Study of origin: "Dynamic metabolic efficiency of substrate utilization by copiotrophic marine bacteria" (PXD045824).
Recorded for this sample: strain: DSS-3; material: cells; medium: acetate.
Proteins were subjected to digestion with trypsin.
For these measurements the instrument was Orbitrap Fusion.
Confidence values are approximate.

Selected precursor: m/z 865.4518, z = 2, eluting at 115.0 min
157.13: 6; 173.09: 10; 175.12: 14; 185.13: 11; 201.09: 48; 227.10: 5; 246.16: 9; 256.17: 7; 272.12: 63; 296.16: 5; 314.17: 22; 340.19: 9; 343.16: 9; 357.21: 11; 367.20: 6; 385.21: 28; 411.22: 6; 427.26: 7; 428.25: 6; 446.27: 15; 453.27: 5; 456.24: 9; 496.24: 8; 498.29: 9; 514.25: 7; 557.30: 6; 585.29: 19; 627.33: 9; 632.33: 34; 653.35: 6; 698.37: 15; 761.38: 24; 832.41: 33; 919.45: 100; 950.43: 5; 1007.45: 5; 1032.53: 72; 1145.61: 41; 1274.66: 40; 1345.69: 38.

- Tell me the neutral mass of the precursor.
  M = (m/z − 1.00728) × 2 = 1728.889 Da.

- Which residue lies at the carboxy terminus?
  Arginine [R].

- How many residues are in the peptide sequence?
  Its length is 17 residues.

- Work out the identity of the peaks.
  {"y1 +R": 175.12, "y2 +A": 246.16, "y4 +TV": 446.27, "y6 +GE": 632.33, "y7 +E": 761.38, "y8 +A": 832.41, "y9 +S": 919.45, "y10 +L": 1032.53, "y11 +L": 1145.61, "y12 +E": 1274.66, "y13 +A": 1345.69, "b2 +AE": 201.09, "b3 +A": 272.12, "b4 +L": 385.21, "b5 +A": 456.24, "b6 +E": 585.29, "b7 +L": 698.37, "b4-18": 367.20, "a2": 173.09, "a4": 357.21, "a5": 428.25, "a6": 557.30, "internal AL-28": 157.13, "internal AL": 185.13, "internal ALA": 256.17, "internal EAL-18": 296.16, "internal EAL": 314.17, "internal LAEL": 427.26}

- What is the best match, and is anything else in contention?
  - AEALAELLSAEGETVAR (prob. 0.99)

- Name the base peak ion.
  Identity of m/z 919.45: y9 - the last 9 residues (SAEGETVAR), charge 1+.

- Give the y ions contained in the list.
  y1, y2, y4, y6, y7, y8, y9, y10, y11, y12 and y13.